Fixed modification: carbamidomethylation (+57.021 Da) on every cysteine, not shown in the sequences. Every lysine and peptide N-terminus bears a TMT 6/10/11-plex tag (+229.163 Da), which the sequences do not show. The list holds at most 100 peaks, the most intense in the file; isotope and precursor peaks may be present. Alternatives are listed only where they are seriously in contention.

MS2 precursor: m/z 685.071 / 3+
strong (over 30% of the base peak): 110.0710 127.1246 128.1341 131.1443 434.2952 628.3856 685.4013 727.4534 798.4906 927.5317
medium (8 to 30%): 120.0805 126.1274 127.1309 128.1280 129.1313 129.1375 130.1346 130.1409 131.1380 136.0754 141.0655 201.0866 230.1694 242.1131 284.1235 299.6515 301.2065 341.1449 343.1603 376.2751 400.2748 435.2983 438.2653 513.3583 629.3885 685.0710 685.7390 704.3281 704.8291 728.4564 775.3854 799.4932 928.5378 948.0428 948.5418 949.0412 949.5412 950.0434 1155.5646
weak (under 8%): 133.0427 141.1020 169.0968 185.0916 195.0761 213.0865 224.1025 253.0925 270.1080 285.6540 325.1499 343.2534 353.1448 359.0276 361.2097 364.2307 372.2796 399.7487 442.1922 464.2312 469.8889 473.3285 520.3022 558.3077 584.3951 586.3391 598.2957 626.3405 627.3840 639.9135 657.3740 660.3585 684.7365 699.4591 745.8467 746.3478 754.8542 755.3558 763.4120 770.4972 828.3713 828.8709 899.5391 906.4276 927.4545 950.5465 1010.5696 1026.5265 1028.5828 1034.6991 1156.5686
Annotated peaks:
376.2751,y_1 +K
1034.6991,y_5
639.9135,y_7²⁺ +MI
361.2097,b_1 +M
660.3585,b_4 +ALD
775.3854,b_5 +D
906.4276,b_6 +M
685.0710,precursor³⁺
230.1694,tag ion
126.1274,tag reporter
127.1246,tag reporter
127.1309,tag reporter
128.1280,tag reporter
128.1341,tag reporter
129.1313,tag reporter
129.1375,tag reporter
130.1346,tag reporter
130.1409,tag reporter
131.1380,tag reporter
131.1443,tag reporter
685.4013,precursor³⁺+i
685.7390,precursor³⁺+2i
Peptide: MALDDMISTLKK
Chance of being right: 90%
Mods: only the fixed ones | Calculated mass: 2052.1932 Da | Explained intensity: 32% | Cleavages seen: 6 of 11 | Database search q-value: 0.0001 | Protein: T-complex protein 1 subunit gamma (Cct3, P80318) | Taxon: Mus musculus | Measured neutral mass: 2052.191 Da | Stretches of unproven order: A2-D4, S8-K11

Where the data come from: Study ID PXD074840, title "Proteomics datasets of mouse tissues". The sample was prepared from Mus musculus. The proteins were cleaved with trypsin. The peptide ions were fragmented by HCD; the mass spectrometer was Orbitrap Exploris 240.